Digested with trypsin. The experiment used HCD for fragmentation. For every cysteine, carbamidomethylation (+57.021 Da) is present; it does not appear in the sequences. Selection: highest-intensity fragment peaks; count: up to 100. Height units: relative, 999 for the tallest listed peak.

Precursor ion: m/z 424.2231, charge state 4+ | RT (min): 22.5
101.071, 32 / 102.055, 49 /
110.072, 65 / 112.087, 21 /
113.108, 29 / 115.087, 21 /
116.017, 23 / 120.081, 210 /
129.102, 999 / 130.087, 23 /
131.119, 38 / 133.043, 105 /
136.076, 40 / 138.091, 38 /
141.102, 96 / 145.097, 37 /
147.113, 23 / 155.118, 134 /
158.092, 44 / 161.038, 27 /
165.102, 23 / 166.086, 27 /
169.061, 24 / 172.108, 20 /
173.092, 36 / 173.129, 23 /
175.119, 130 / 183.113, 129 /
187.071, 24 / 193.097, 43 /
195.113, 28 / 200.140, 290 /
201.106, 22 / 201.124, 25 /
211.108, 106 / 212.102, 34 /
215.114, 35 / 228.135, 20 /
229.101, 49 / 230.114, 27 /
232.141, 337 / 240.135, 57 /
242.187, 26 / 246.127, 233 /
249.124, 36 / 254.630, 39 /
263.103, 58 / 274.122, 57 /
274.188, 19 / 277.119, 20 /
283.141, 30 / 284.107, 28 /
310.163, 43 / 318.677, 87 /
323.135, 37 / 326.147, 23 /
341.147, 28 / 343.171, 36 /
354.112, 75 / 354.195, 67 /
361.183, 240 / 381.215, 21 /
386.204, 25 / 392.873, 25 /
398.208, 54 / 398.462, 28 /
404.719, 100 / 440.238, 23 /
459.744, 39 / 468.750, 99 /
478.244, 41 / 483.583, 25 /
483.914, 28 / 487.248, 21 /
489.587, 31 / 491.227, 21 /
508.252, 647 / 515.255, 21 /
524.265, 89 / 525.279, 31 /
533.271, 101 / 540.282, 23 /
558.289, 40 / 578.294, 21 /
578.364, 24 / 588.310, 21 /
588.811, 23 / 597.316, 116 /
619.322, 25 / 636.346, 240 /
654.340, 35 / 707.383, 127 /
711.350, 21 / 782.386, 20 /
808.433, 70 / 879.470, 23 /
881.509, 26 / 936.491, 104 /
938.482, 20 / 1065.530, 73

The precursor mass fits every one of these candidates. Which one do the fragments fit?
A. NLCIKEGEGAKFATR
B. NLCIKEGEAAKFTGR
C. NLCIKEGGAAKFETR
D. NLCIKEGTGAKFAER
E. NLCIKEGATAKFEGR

E.

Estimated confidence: very high
Fragment assignments:
508.252 y4
232.141 y2
200.140 a2
636.346 y5
361.183 y3
246.127 int. LC-CO
120.081 imm. F
175.119 y1
707.383 y6
597.316 y11²⁺
211.108 b2-NH3
133.043 imm. C(cam)
936.491 y9
533.271 y10²⁺
404.719 y7²⁺
468.750 y9²⁺
524.265 y10-H2O²⁺
318.677 y5²⁺
1065.530 y10
808.433 y7
354.195 y6²⁺
274.122 int. LC
102.055 imm. E
158.092 y1-NH3
310.163 y5-NH3²⁺
254.630 y4²⁺
459.744 y9-H2O²⁺
145.097 int. AT-CO
343.171 y3-H2O
173.092 int. AT
249.124 int. FE-CO
215.114 y2-NH3
212.102 int. GAT-H2O
489.587 y13³⁺
230.114 int. GAT
242.187 int. IK
386.204 int. KEGA
619.322 y5-NH3
169.061 int. EG-H2O
187.071 int. EG
879.470 y8
588.811 y11-H2O²⁺ 13C
440.238 y8²⁺
588.310 y11-H2O²⁺
491.227 y4-NH3
112.087 imm. R-NH3
228.135 b2
277.119 int. FE